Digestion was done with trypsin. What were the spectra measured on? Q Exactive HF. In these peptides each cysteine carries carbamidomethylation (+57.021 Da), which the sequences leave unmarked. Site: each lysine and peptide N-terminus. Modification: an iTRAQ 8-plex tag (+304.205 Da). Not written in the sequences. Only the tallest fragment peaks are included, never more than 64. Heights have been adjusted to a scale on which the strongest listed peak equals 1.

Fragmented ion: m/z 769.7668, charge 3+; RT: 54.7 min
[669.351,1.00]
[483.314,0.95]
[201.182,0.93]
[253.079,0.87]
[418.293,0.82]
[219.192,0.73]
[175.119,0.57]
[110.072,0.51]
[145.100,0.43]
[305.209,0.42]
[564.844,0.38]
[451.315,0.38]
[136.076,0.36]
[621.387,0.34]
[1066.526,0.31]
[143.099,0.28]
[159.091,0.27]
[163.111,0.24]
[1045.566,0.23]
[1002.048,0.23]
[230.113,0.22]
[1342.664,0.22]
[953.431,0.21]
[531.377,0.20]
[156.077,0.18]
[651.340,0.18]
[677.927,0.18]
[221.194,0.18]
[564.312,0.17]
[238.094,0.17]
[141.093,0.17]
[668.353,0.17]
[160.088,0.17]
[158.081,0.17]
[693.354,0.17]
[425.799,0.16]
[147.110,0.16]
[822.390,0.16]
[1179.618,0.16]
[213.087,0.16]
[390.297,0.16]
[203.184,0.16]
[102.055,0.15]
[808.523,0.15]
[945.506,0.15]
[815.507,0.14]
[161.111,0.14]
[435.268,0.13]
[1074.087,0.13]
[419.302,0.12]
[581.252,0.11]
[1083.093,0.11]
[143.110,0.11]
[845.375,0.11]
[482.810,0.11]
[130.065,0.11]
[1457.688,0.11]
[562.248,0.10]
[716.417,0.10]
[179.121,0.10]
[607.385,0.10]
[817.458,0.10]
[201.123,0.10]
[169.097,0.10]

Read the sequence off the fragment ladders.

The neutral mass of the precursor (m/z 769.7668, 3+) is 2306.279 Da.

With water plus a proton (19.018) as the starting point, the y ladder from the C-terminus reads:
y1 175.119: +156.101 = R
y3 435.268: +260.149 = a gap that could be F + L/I
y4 564.312: +129.044 = E
y5 693.354: +129.042 = E
y6 822.390: +129.036 = E
y7 953.431: +131.041 = M
y8 1066.526: +113.095 = L/I
y9 1179.618: +113.092 = L/I
y10 1342.664: +163.046 = Y
y11 1457.688: +115.024 = D
Remaining mass between the last y ion and MH+: 849.60 = a gap that could be K(+304.21) + L/I, after taking off the terminal +304.21

Partial sequence: [gap 849.60]DYLLMEEE[gap 260.149]R. Mass does not tell L from I, so L stands for either.

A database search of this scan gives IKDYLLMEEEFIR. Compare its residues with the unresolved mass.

Gap 849.60 -> [iTRAQ8plex]-IK[iTRAQ8plex] (849.590)
Gap 260.149 -> FI (260.152)
Total: 2306.281 Da calculated, 2306.279 Da from the precursor.

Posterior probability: 0.99
Matched peaks: 102.055 imm. E, 136.076 imm. Y, 175.119 y1, 305.209 intact tag, 390.297 a1, 418.293 b1, 425.799 b2^2, 435.268 y3, 483.314 b3^2, 564.312 y4, 564.844 b4^2, 621.387 b5^2, 677.927 b6^2, 693.354 y5, 822.390 y6, 945.506 y12^2, 953.431 y7, 1002.048 b11-NH3^2, 1066.526 y8, 1179.618 y9, 1342.664 y10, 1457.688 y11